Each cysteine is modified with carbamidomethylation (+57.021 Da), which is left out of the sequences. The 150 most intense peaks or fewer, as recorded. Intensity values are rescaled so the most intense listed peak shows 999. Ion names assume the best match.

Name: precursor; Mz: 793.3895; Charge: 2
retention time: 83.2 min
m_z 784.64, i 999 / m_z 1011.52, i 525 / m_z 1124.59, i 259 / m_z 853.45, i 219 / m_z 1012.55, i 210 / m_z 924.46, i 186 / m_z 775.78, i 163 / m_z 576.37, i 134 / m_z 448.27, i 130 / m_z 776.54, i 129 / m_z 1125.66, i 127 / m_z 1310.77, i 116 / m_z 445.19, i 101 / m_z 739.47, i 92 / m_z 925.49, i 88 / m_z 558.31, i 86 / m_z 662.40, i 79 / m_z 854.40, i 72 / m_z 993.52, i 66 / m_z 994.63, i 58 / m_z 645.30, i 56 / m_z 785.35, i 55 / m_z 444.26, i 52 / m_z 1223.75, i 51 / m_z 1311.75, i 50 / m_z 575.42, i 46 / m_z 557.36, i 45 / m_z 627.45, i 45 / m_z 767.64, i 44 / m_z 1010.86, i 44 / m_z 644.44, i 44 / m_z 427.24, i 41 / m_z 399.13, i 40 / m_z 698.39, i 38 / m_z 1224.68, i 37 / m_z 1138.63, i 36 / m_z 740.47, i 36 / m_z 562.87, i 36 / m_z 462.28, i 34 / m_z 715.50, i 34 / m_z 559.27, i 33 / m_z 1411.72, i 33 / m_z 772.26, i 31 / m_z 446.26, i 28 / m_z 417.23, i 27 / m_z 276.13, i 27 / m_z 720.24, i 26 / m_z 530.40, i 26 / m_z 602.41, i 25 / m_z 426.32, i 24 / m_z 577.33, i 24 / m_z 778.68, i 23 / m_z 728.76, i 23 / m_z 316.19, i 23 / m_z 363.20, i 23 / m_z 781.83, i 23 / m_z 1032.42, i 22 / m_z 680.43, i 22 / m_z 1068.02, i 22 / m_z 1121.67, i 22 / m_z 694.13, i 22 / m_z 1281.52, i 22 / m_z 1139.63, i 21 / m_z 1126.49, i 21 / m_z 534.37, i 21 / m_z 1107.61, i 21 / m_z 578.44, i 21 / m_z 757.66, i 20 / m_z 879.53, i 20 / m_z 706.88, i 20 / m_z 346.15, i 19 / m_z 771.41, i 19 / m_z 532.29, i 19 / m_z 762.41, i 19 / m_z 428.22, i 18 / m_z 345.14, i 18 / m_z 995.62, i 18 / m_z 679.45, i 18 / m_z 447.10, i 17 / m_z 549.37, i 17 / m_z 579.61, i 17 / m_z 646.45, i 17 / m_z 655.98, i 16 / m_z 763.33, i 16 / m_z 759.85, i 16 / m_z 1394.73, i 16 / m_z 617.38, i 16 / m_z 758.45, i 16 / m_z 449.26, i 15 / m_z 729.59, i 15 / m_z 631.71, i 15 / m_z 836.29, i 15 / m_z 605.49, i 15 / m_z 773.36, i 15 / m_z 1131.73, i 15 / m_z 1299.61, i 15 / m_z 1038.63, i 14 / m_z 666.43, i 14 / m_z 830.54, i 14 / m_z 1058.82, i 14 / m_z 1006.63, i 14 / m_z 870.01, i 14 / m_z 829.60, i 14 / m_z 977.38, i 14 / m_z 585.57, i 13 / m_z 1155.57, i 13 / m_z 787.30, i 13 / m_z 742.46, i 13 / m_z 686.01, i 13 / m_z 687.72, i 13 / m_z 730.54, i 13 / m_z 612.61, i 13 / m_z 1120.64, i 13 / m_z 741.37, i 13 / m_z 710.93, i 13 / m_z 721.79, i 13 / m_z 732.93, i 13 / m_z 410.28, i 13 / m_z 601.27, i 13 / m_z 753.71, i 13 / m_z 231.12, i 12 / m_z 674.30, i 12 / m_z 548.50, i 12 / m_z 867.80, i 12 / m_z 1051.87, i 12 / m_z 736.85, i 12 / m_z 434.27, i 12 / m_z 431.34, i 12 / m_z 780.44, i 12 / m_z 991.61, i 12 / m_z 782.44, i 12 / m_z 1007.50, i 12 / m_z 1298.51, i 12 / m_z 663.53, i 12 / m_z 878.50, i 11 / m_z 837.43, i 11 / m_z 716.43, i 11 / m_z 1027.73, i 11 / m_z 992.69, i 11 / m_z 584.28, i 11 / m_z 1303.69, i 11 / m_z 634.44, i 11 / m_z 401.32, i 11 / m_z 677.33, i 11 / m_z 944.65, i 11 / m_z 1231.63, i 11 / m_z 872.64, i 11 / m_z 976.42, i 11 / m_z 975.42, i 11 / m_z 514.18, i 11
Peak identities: y3 +CIR 448.27; y4 +Q 576.37; y5 +Y 739.47; y6 +N 853.45; y6 2+ 427.24; y7 +A 924.46; y8 +S 1011.52; y9 +L 1124.59; y9 2+ 562.87; y10 +V 1223.75; y11 +S 1310.77; b2 +QF 276.13; b3 +S 363.20; b4 +V 462.28; b5 +L 575.42; b6 +S 662.40; b10 1138.63; b12 +CI 1411.72; y9-NH3 1107.61; b4-H2O 444.26; b4-NH3 445.19; b5-H2O 557.36; b6-H2O 644.44; b6-NH3 645.30; b7-H2O 715.50; b11-NH3 1281.52; b5-NH3 or y4-H2O 558.31; precursor-H2O 2+ 784.64; b4-NH3 isotope 446.26; y3 isotope 449.26; y4 isotope 577.33; b6-NH3 isotope 646.45; b6 isotope 663.53; y5 isotope 740.47; y6 isotope 854.40; y7 isotope 925.49; y8 isotope 1012.55; y9 isotope 1125.66; b10 isotope 1139.63; y10 isotope 1224.68; y11 isotope 1311.75
Sequences that fit: {"QFSVLSANYQCIR": "99%"}
Formula: C69H108N20O21S
Theoretical neutral mass: 1584.7719 Da
Mass error: -4.7 ppm
Cleavages seen: 10 of 12
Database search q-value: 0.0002
Organism: Bacillus subtilis
Order taken from the database: Q1-F2, C11-I12

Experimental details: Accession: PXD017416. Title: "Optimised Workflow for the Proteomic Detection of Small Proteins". Taxonomy: Bacillus subtilis subsp. subtilis str. 168. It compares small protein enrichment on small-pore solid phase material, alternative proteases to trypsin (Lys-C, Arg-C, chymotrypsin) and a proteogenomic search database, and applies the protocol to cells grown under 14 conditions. Recorded for this sample: strain: 168 trp+; material: cells; extract: trypsin digest; method: LTQ Orbitrap Elite, CID. Protease: trypsin. How were the ions fragmented? By CID. Low-resolution MS/MS; allow 0.5 m/z on fragment masses.